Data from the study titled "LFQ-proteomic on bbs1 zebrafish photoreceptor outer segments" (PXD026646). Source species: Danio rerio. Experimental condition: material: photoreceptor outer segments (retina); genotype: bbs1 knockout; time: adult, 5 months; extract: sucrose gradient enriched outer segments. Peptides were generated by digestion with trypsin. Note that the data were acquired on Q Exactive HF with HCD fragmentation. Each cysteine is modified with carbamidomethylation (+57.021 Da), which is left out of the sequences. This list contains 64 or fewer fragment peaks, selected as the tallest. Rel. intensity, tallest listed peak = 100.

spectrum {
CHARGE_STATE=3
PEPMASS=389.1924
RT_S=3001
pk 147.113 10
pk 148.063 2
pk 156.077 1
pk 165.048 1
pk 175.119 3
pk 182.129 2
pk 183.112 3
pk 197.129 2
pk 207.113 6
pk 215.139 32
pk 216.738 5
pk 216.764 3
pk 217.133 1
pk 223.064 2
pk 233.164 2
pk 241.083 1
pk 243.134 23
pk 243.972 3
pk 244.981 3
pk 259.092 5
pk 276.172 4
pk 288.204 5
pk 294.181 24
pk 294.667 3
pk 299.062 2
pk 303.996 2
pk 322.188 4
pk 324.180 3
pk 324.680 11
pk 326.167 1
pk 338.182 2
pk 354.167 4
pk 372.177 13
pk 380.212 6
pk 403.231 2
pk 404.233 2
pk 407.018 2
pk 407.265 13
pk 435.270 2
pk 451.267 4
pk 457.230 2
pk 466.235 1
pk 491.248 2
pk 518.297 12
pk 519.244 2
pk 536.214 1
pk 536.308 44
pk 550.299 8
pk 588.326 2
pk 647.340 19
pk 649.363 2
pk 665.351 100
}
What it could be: {"SFEDVHLYR": "probable, 90%"}
Modifications: none
Cleavages seen: 5 of 8
Protein's organism: Danio rerio
Observed mass: 1164.555 Da
Residues whose order the peaks leave open: S1-F2, E3-V5
Peak labels: 207.113 a2 | 451.267 y3 | 294.667 y4++ | 175.119 y1 | 588.326 y4 | 338.182 y2 | 457.230 y7-H2O++ | 466.235 y7++